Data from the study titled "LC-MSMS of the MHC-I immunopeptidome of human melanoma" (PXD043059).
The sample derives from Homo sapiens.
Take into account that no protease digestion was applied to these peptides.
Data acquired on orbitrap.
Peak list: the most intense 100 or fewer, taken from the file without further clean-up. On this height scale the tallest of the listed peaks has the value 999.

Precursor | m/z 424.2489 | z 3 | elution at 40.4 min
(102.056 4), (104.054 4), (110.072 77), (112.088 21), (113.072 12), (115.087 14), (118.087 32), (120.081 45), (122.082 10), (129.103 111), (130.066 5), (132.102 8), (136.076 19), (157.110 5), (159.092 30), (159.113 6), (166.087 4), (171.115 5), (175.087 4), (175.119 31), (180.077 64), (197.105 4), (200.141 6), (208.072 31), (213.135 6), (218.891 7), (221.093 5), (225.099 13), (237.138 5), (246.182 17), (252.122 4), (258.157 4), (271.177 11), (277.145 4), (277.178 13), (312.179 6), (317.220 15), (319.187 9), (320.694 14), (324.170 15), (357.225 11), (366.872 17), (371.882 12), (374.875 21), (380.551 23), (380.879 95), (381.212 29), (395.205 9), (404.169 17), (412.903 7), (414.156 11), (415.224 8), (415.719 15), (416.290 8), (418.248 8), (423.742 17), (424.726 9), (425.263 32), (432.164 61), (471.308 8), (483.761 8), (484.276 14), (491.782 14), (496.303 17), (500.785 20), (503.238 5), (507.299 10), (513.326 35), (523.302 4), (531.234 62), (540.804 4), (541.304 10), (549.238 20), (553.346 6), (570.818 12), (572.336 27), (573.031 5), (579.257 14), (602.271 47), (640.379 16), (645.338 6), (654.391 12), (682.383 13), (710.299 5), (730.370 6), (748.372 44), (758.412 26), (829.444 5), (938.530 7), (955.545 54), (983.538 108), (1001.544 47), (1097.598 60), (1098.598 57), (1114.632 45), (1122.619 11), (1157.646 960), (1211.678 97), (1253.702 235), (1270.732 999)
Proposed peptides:
1) RTVRWFHRL (confidence 90%)
PTMs: none; Elemental formula: C59H91N21O11; Mass error: +3.3 ppm; Backbone bonds with an ion: 8 of 8; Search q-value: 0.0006; Taxon: Homo sapiens; Observed mass: 1269.725 Da; Order not shown by the fragments: none
Annotation: 132.10: y1 | 213.14: y3 2+ | 572.34: y4 | 758.41: y5 | 507.30: y7 2+ | 1114.63: y8 | 258.16: b2 | 357.23: b3 | 513.33: b4 | 983.54: b7 | 271.18: y2-NH3 | 1097.60: y8-NH3 | 496.30: b4-NH3 | 682.38: b5-NH3 | 829.44: b6-NH3 | 415.22: b6-NH3 2+ | 483.76: b7-NH3 2+ | 1122.62: b8-NH3 | 955.55: a7 | 418.25: parent-H2O 3+ | 1270.73: parent | 110.07: imm. H | 112.09: imm. R-NH3 | 120.08: imm. F | 159.09: imm. W | 1098.60: y8-NH3 isotope